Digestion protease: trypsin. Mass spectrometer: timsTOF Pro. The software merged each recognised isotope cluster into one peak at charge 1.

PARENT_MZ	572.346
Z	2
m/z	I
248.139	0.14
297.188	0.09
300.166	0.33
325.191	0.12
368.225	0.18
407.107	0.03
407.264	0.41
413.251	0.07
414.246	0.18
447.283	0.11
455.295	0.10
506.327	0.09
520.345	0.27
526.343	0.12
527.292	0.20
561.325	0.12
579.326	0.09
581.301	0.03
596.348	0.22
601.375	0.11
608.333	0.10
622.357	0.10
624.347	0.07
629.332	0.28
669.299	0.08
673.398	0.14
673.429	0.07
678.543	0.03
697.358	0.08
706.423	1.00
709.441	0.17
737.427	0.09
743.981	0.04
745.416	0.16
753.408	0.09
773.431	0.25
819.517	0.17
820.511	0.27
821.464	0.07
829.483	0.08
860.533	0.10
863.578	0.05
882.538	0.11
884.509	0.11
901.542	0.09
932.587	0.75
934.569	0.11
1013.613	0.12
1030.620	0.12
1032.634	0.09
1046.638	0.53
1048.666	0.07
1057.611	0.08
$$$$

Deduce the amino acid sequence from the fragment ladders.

At charge 2+, a precursor m/z of 572.346 gives a neutral mass of 1142.677 Da.

Take water plus a proton (19.018) as the start and read the y series from the C-terminus:
y 407.264: +388.246 = a gap of unknown composition
y 520.345: +113.081 = L/I
y 706.423: +186.078 = W
y 819.517: +113.094 = L/I
y 932.587: +113.070 = L/I
y 1046.638: +114.051 = N
Last y ion to MH+: 97.05 = P

b ladder (N-terminus first), start = proton (1.007):
b 325.191: +324.184 = a gap of unknown composition
b 624.347: +299.156 = maybe L/I + W; order not shown
b 737.427: +113.080 = L/I
b 884.509: +147.082 = F
What remains between the final b ion and the whole peptide (MH+, less water)? 241.17 = maybe K + L/I; order not shown

Sequence with mass gaps: PNLLWLF<gap 241.17>. L = Leu or Ile.

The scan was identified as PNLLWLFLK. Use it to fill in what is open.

LK weighs 241.179, for the gap of 241.17.
Whole peptide: calculated 1142.685 Da, measured 1142.677.

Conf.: 99%
Annotation: a3 at 297.188 | b3 at 325.191 | y3 at 407.264 | int. LLW at 413.251 | y4 at 520.345 | int. NLLW at 527.292 | b5 at 624.347 | y5 at 706.423 | a6 at 709.441 | b6 at 737.427 | y6 at 819.517 | b7 at 884.509 | y7 at 932.587 | y8 at 1046.638